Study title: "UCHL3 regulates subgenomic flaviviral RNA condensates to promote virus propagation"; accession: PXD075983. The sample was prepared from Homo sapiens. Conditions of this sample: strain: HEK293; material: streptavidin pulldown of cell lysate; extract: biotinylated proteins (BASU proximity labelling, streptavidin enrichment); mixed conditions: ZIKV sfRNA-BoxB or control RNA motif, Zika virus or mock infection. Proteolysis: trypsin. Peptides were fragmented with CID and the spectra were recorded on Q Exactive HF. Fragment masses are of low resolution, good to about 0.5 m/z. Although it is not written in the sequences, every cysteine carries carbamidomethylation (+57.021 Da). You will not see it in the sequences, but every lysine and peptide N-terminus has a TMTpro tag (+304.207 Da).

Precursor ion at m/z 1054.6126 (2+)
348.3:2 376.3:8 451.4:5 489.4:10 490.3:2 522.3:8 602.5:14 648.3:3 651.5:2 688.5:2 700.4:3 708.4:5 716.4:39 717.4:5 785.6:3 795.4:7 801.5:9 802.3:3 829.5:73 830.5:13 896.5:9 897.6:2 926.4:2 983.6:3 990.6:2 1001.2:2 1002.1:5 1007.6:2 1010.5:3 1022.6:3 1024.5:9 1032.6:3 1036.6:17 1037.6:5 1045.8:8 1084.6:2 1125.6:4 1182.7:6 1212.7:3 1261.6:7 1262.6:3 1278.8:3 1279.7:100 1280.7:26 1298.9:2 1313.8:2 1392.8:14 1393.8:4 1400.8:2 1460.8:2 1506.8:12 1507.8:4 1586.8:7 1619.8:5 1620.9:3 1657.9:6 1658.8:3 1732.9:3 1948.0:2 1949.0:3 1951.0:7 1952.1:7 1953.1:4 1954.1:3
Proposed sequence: ALLNLPGTQTSGEAK
Reliability: 99%
Could also be: n/a
Backbone bonds with an ion: 14 of 14 | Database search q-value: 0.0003 | Protein: Target of EGR1 protein 1 (TOE1, Q96GM8) | Organism: Homo sapiens | Observed mass: 2107.211 Da | Residues the ladder does not order: none
Annotation: {"451.4": "y1", "522.3": "y2", "651.5": "y3", "708.4": "y4", "795.4": "y5", "896.5": "y6", "1024.5": "y7", "1125.6": "y8", "1182.7": "y9", "1279.7": "y10", "1392.8": "y11", "1506.8": "y12", "1619.8": "y13", "1732.9": "y14", "376.3": "b1", "489.4": "b2", "602.5": "b3", "716.4": "b4", "829.5": "b5", "983.6": "b7", "1084.6": "b8", "1212.7": "b9", "1313.8": "b10", "1400.8": "b11", "1586.8": "b13", "1657.9": "b14", "1007.6": "y7-NH3", "1261.6": "y10-H2O", "348.3": "a1", "688.5": "a4", "801.5": "a5", "490.3": "b2 13C", "717.4": "b4 13C", "830.5": "b5 13C", "897.6": "y6 13C", "1280.7": "y10 13C", "1393.8": "y11 13C", "1507.8": "y12 13C", "1620.9": "y13 13C", "1658.8": "b14 13C"}